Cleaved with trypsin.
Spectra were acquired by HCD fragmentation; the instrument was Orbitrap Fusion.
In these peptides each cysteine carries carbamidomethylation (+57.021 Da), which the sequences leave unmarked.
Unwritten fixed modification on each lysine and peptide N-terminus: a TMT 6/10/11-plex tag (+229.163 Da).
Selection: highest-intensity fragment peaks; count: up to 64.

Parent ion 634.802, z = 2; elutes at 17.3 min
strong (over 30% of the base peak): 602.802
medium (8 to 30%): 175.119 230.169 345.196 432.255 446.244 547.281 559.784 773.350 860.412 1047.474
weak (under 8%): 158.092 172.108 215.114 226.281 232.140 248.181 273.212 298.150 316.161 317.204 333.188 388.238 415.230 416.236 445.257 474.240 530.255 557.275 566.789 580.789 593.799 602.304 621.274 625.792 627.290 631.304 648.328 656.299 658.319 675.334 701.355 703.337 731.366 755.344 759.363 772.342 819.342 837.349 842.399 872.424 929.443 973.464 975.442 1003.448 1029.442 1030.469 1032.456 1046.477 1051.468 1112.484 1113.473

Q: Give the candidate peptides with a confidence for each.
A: {"DEM(ox)TDVTGR": 0.99}

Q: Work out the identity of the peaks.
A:
  602.802 parent-CH4SO²⁺
  773.350 b5-CH4SO
  432.255 y4
  446.244 a2
  175.119 y1
  547.281 y5
  860.412 y8-CH4SO
  345.196 b1
  230.169 cleaved tag
  474.240 b2
  316.161 y3-NH3
  158.092 y1-NH3
  317.204 a1
  215.114 y2-NH3
  731.366 y7-CH4SO
  872.424 b6-CH4SO
  837.349 b5
  232.140 y2
  648.328 y6
  557.275 b3-CH4SO
  625.792 parent-H2O²⁺
  631.304 y6-NH3
  333.188 y3
  973.464 b7-CH4SO
  658.319 b4-CH4SO
  819.342 b5-H2O
  530.255 y5-NH3
  415.230 y4-NH3
  621.274 b3

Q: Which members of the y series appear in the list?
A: y1, y2, y3, y4, y5 and y6.